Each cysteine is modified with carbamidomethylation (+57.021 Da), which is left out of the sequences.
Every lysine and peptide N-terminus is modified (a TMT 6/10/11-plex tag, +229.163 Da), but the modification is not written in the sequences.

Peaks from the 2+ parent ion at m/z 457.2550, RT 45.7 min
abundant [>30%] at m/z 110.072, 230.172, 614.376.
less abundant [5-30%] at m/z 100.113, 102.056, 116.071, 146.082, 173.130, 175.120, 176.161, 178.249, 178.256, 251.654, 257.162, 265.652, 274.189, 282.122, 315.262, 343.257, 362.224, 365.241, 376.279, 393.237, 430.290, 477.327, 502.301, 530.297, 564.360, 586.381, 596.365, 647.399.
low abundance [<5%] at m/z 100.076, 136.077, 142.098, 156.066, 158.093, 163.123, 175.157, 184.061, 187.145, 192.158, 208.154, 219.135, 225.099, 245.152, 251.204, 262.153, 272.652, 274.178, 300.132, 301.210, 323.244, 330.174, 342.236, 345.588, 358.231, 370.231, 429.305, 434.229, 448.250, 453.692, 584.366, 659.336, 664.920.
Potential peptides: {"ISPSHSG": 0.70}
Precursor neutral mass: 912.495 Da
Fragment ions:
300.13 → y3
343.26 → b1
430.29 → b2
614.38 → b4
282.12 → y3-18
596.37 → b4-18
315.26 → a1
448.25 → p-18^2+
110.07 → Imm-H
230.17 → intact tag

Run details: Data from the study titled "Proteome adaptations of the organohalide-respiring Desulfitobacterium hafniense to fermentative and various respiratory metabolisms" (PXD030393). This one is from Desulfitobacterium hafniense DCB-2. Sample conditions: strain: DCB-2; material: cells; extract: OFF-Gel peptide fraction; fraction: 09. The protease here was trypsin. Spectra from Orbitrap Fusion Lumos, fragmentation method HCD.